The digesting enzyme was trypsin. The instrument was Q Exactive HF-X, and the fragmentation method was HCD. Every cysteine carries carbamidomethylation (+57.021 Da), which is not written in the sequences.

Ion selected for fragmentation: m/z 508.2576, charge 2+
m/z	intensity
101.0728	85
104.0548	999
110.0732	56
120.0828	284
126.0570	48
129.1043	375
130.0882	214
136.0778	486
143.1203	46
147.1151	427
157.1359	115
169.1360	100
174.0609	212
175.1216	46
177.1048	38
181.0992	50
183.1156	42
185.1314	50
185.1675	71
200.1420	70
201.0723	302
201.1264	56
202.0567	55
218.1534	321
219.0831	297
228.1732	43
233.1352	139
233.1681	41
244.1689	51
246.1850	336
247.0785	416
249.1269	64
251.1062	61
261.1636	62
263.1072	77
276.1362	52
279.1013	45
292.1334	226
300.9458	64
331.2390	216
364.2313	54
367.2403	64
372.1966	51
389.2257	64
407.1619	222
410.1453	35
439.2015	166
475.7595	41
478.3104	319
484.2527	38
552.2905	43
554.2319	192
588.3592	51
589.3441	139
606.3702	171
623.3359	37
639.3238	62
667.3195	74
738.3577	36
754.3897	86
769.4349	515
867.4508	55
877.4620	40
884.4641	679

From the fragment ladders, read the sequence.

The precursor has m/z 508.2576 and charge 2+, which gives a neutral mass of 1014.501 Da.

From the C-terminus, the y series, with water plus one proton (19.018) as its origin:
y1 147.1151: +128.0973 = K
y2 218.1534: +71.0383 = A
y3 331.2390: +113.0856 = L/I
y4 478.3104: +147.0714 = F
y5 606.3702: +128.0598 = Q
y6 769.4349: +163.0647 = Y
y7 884.4641: +115.0292 = D
Delta mass, final y ion to intact peptide (MH+): 131.04 = M

The b ions, taken from the N-terminus, build up from a proton (1.007):
b2 247.0785: +246.0712 = a gap that may be D + M (this step gives no order)
b3 410.1453: +163.0668 = Y

MDYQFLAK matches; calculated mass 1014.484 Da. The ladders do not distinguish L from I.

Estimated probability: 99%
Fragment ions: y1 at 147.1151; y2 at 218.1534; y3 at 331.2390; y4 at 478.3104; y5 at 606.3702; y6 at 769.4349; y7 at 884.4641; b2 at 247.0785; b3 at 410.1453; y1-H2O at 129.1043; y1-NH3 at 130.0882; y2-H2O at 200.1420; y2-NH3 at 201.1264; y5-NH3 at 589.3441; a2 at 219.0831; int LA-CO at 157.1359; int LA at 185.1314; int FL-CO at 233.1681; int DY-CO at 251.1062; int FL at 261.1636; int QF at 276.1362; int DY at 279.1013; int YQ at 292.1334; int QFL at 389.2257; int DYQ at 407.1619; int YQF at 439.2015; int YQFL at 552.2905; int DYQF at 554.2319; Q immonium at 101.0728; M immonium at 104.0548; F immonium at 120.0828; Y immonium at 136.0778